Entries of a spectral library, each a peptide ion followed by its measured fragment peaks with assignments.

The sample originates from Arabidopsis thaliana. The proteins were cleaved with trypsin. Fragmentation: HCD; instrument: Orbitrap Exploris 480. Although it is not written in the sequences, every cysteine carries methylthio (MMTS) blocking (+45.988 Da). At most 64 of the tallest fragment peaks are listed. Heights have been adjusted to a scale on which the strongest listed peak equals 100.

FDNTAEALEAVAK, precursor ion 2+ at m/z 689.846
[
    MZ 1231.620, rel_int 9, annotation y12+
    MZ 1214.597, rel_int 4, annotation y12-NH3+
    MZ 1116.593, rel_int 13, annotation y11+
    MZ 1099.567, rel_int 4, annotation y11-NH3+
    MZ 1002.549, rel_int 15, annotation y10+
    MZ 901.501, rel_int 51, annotation y9+
    MZ 889.946, rel_int 7
    MZ 830.464, rel_int 49, annotation y8+
    MZ 812.452, rel_int 6, annotation y8-H2O+
    MZ 712.378, rel_int 4
    MZ 701.421, rel_int 33, annotation y7+
    MZ 684.361, rel_int 5
    MZ 630.383, rel_int 16, annotation y6+
    MZ 613.322, rel_int 4
    MZ 585.290, rel_int 7
    MZ 550.288, rel_int 4, annotation y11-NH3++
    MZ 549.793, rel_int 4, annotation y11-H2O++
    MZ 531.220, rel_int 4, annotation b5-H2O+
    MZ 527.280, rel_int 3
    MZ 517.299, rel_int 15, annotation y5+
    MZ 516.282, rel_int 4
    MZ 514.252, rel_int 8
    MZ 504.210, rel_int 4
    MZ 496.242, rel_int 4
    MZ 486.199, rel_int 4
    MZ 484.277, rel_int 5
    MZ 478.195, rel_int 6, annotation b4+
    MZ 460.184, rel_int 9, annotation b4-H2O+
    MZ 433.174, rel_int 4
    MZ 415.163, rel_int 4
    MZ 388.256, rel_int 20, annotation y4+
    MZ 385.209, rel_int 10, annotation AEAL internal
    MZ 384.153, rel_int 4
    MZ 377.146, rel_int 13, annotation b3+
    MZ 356.145, rel_int 4
    MZ 331.126, rel_int 4, annotation DNT internal
    MZ 317.219, rel_int 11, annotation y3+
    MZ 315.203, rel_int 4
    MZ 314.172, rel_int 9, annotation EAL internal
    MZ 313.115, rel_int 8, annotation DNT-H2O internal
    MZ 272.125, rel_int 5, annotation AEA internal
    MZ 263.103, rel_int 29, annotation b2+
    MZ 235.108, rel_int 22, annotation a2+
    MZ 230.078, rel_int 6, annotation DN internal
    MZ 227.299, rel_int 8
    MZ 227.104, rel_int 4
    MZ 221.129, rel_int 12
    MZ 218.151, rel_int 22, annotation y2+
    MZ 217.098, rel_int 11
    MZ 216.099, rel_int 14, annotation NT internal
    MZ 201.088, rel_int 6, annotation AE internal
    MZ 200.140, rel_int 4, annotation y2-H2O+
    MZ 198.088, rel_int 5, annotation NT-H2O internal
    MZ 197.129, rel_int 4
    MZ 191.118, rel_int 4
    MZ 188.103, rel_int 7, annotation NT-CO internal
    MZ 173.092, rel_int 4, annotation TA internal
    MZ 171.077, rel_int 4
    MZ 169.134, rel_int 6
    MZ 147.113, rel_int 14, annotation y1+
    MZ 143.082, rel_int 3
    MZ 130.087, rel_int 6, annotation y1-NH3+
    MZ 129.103, rel_int 13, annotation y1-H2O+
    MZ 120.081, rel_int 100, annotation immonium F
]
Confidence in the match: 0.99

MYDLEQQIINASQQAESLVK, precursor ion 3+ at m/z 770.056
[
    MZ 1287.692, rel_int 32, annotation y12+
    MZ 1270.667, rel_int 16, annotation y12-NH3+
    MZ 1174.609, rel_int 100, annotation y11+
    MZ 1157.589, rel_int 28, annotation y11-NH3+
    MZ 1141.563, rel_int 12
    MZ 1134.547, rel_int 14, annotation b9+
    MZ 1060.570, rel_int 49, annotation y10+
    MZ 1049.522, rel_int 17
    MZ 1025.522, rel_int 13
    MZ 1021.468, rel_int 49, annotation b8+
    MZ 989.530, rel_int 99, annotation y9+
    MZ 948.471, rel_int 41
    MZ 908.384, rel_int 98, annotation b7+
    MZ 902.498, rel_int 41, annotation y8+
    MZ 885.474, rel_int 27, annotation y8-NH3+
    MZ 797.347, rel_int 15
    MZ 780.329, rel_int 19, annotation b6+
    MZ 774.438, rel_int 57, annotation y7+
    MZ 757.408, rel_int 18, annotation y7-NH3+
    MZ 727.359, rel_int 18
    MZ 705.312, rel_int 14
    MZ 652.266, rel_int 32, annotation b5+
    MZ 646.378, rel_int 71, annotation y6+
    MZ 614.280, rel_int 22
    MZ 606.248, rel_int 16
    MZ 575.341, rel_int 35, annotation y5+
    MZ 523.223, rel_int 18, annotation b4+
    MZ 499.251, rel_int 25, annotation LEQQ internal
    MZ 495.226, rel_int 14, annotation a4+
    MZ 491.215, rel_int 17
    MZ 454.695, rel_int 17
    MZ 446.299, rel_int 38, annotation y4+
    MZ 442.747, rel_int 15, annotation y8-H2O++
    MZ 410.139, rel_int 78, annotation b3+
    MZ 399.180, rel_int 20
    MZ 386.168, rel_int 13, annotation EQQ internal
    MZ 378.130, rel_int 29
    MZ 370.208, rel_int 11, annotation QQI internal
    MZ 368.157, rel_int 22, annotation EQQ-H2O internal
    MZ 360.119, rel_int 20
    MZ 358.161, rel_int 16, annotation DLE internal
    MZ 353.182, rel_int 13
    MZ 295.113, rel_int 31, annotation b2+
    MZ 267.117, rel_int 89, annotation a2+
    MZ 257.125, rel_int 26, annotation QQ internal
    MZ 246.182, rel_int 22, annotation y2+
    MZ 244.166, rel_int 30
    MZ 243.134, rel_int 12, annotation LE internal
    MZ 240.099, rel_int 31
    MZ 229.119, rel_int 18, annotation DL internal
    MZ 228.135, rel_int 26, annotation IN internal
    MZ 227.292, rel_int 97
    MZ 222.095, rel_int 20
    MZ 216.099, rel_int 17, annotation SQ internal
    MZ 215.140, rel_int 16, annotation y4-NH3++
    MZ 201.124, rel_int 24, annotation SL internal
    MZ 199.181, rel_int 14
    MZ 186.088, rel_int 22, annotation NA internal
    MZ 158.093, rel_int 17, annotation NA-CO internal
    MZ 147.113, rel_int 52, annotation y1+
    MZ 136.076, rel_int 34, annotation immonium Y
    MZ 130.087, rel_int 29, annotation y1-NH3+
    MZ 129.102, rel_int 13, annotation y1-H2O+
    MZ 120.081, rel_int 14
]
Confidence in the match: 0.99